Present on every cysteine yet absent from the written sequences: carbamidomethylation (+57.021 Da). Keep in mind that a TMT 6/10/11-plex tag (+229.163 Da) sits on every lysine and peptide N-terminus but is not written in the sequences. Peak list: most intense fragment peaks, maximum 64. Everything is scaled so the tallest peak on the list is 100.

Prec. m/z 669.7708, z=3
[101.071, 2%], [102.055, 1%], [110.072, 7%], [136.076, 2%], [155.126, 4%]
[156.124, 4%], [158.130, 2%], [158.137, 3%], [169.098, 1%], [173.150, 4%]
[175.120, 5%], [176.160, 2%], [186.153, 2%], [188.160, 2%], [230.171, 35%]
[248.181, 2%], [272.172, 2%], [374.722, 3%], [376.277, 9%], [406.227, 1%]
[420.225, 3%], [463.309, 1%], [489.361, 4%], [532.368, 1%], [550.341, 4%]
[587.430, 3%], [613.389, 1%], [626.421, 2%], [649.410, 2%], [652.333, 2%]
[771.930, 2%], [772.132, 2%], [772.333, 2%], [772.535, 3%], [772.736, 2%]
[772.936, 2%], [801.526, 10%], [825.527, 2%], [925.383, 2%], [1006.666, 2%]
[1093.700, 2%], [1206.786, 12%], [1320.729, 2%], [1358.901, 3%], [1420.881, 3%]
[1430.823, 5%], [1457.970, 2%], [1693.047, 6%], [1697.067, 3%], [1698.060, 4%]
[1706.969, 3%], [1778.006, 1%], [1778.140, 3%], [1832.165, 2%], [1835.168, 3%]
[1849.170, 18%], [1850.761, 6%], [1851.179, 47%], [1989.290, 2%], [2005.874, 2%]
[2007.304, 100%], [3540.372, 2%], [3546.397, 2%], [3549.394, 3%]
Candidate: KVDISKVSSK
Estimated confidence: high, 90%
PTMs: only the fixed ones; Chemical formula: C79[13C]16H167N17[15N]4O24; Mass error: -0.3 ppm; Explained intensity: 50%
Fragment matches: 230.171: intact tag; 376.277: y1+; 463.309: y2+; 550.341: y3+; 587.430: b1+; 649.410: y4+; 801.526: b3+; 1006.666: y5+; 1093.700: y6+; 1206.786: y7+; 1358.901: b6+; 1420.881: y9+; 1457.970: b7+; 2007.304: parent+

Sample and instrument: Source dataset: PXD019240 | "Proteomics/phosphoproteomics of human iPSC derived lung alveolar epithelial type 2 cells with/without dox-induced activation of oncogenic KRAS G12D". Biological source: Homo sapiens. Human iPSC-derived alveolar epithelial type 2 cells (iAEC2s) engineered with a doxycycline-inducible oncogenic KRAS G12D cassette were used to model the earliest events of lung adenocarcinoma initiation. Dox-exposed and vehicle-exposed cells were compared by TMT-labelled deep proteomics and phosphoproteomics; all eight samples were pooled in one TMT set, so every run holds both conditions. Conditions of this sample: strain: iPSC line with NKX2-1 GFP and SFTPC tdTomato reporters; material: iPSC-derived alveolar epithelial type 2 cells; genotype: doxycycline-inducible KRAS G12D in AAVS1; extract: whole proteome; tmt mix: doxycycline vs vehicle. Digestion protease: trypsin. Instrument of acquisition: Q Exactive HF-X. Fragment peaks have been charge-reduced to 1+ wherever their charge could be determined.